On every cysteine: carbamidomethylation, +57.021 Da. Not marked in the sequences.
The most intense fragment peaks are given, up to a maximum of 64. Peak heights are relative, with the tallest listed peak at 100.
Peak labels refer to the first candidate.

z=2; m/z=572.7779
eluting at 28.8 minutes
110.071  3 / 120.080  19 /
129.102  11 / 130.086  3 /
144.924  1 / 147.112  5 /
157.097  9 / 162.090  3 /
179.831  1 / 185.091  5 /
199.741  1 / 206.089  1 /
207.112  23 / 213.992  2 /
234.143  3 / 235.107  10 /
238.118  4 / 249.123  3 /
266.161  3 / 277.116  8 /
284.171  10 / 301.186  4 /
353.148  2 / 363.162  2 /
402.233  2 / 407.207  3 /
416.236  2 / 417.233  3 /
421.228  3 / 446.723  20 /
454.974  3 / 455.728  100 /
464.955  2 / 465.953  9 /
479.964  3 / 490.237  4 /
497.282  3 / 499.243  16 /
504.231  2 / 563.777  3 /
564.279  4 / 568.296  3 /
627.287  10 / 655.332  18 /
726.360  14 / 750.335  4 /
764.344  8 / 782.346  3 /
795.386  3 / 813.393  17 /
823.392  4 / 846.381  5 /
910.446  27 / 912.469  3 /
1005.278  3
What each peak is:
- imm(H), 110.071
- imm(F), 120.080
- y1-H2O+, 129.102
- y1-NH3+, 130.086
- y1+, 147.112
- int SP-CO, 157.097
- int SP, 185.091
- a2+, 207.112
- b2+, 235.107
- y2-H2O+, 266.161
- y2+, 284.171
- y7++, 407.207
- y3+, 421.228
- y8-H2O++, 446.723
- y8++, 455.728
- y9++, 499.243
- prec-H2O++, 563.777
- y4+, 568.296
- int PSASFH, 627.287
- y5+, 655.332
- y6+, 726.360
- y7-H2O+, 795.386
- y7+, 813.393
- y8+, 910.446
Proposed sequence: FSPSASFHHK (prob. 0.99)
PTMs: none
Molecular formula: C53H73N15O14
Mass error: -4.3 ppm
Explained intensity: 76%
Cleavages seen: 9 of 9
Protein: Protein chibby homolog 2 (CBY2, Q8NA61)
Location: 147-156
Protein's organism: Homo sapiens
Neutral mass: 1143.541 Da
Stretches of unproven order: none

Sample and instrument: Organism of origin: Homo sapiens. These are HCD spectra.